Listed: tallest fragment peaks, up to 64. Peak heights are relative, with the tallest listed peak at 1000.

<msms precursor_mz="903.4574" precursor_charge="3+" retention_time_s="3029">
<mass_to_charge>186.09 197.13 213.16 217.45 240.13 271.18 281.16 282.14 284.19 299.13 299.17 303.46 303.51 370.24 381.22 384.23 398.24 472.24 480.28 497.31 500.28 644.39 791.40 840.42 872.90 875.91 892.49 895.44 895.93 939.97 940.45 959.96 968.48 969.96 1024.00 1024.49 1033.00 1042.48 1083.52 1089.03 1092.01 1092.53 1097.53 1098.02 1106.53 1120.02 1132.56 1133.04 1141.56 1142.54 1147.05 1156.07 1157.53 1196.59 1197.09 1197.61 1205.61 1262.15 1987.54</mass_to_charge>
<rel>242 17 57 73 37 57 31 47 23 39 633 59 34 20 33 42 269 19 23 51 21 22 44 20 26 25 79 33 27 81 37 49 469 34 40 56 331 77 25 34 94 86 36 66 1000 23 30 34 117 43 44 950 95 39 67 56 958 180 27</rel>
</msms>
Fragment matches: 186.09 b2, 213.16 internal-IV, 271.18 a3, 281.16 b3-H2O, 282.14 b3-NH3, 299.17 b3, 381.22 b4-NH3, 398.24 b4, 480.28 b5-NH3, 497.31 b5, 791.40 y13++, 892.49 y7, 895.44 y15-H2O++, 895.93 y15-NH3++, 939.97 y16++, 959.96 y17-NH3++, 968.48 y17++, 1024.00 y18-H2O++, 1024.49 y18-NH3++, 1033.00 y18++, 1097.53 y19-H2O++, 1098.02 y19-NH3++, 1106.53 y19++, 1132.56 y9-H2O, 1156.07 y20++, 1196.59 y21-H2O++, 1197.09 y21-NH3++, 1205.61 y21++, 1262.15 y22++
Interpretation: NAIVVFEGAPETSSREEIREAFEK
Probability correct: 90%
Modified residues: none; Molecular formula: C118H186N32O41; Error: +1.9 ppm; Bond coverage: 9 of 23; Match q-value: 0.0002; Species: Drosophila melanogaster; Order taken from the database: N1-A2, A9-E11, T12-E17, I18-K24

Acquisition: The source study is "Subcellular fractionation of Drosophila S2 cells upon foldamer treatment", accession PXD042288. Sample organism: Drosophila melanogaster. The peptides result from digestion with trypsin. Fragmentation: HCD; instrument: Q Exactive HF.